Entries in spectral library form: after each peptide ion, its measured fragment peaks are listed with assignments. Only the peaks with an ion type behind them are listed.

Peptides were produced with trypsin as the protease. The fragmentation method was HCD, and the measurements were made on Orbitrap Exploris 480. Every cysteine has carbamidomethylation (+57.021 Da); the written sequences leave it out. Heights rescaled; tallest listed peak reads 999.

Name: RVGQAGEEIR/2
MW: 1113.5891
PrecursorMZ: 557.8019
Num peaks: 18
112.0868 105 imm R-NH3
157.1085 96 y1-H2O
158.0923 135 y1-NH3
175.1190 542 y1
271.1770 80 y2-NH3
288.2034 962 y2
417.2456 110 y3
549.2891 999 parent-NH3²⁺
670.3616 78 a7
681.3317 76 b7-NH3
698.3571 332 b7
799.4047 341 a8
810.3734 169 b8-NH3
827.4001 978 b8
859.4258 220 y8
912.4896 105 a9
940.4856 135 b9
958.4962 211 y9
Match confidence: near certain, 99%